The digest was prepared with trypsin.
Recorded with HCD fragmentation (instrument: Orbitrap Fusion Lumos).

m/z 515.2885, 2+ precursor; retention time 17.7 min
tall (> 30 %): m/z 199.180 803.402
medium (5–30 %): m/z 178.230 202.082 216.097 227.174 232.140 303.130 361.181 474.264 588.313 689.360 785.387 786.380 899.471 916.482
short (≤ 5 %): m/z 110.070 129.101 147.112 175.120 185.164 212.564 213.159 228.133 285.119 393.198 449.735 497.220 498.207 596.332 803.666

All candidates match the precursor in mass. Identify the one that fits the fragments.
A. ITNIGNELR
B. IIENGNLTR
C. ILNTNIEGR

Candidate C. The b and y ion matches total 3 for A, 4 for B and 9 for C.

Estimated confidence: high, 99%
Explained peaks:
y1: 175.12
y2: 232.14
y3: 361.18
y4: 474.26
y5: 588.31
y6: 689.36
y7: 803.40
y8: 916.48
b2: 227.17
y7-H2O: 785.39
y7-NH3: 786.38
y7-H2O^2: 393.20
y8-NH3: 899.47
y8-H2O^2: 449.74
a2: 199.18
internal NT: 216.10
internal LN: 228.13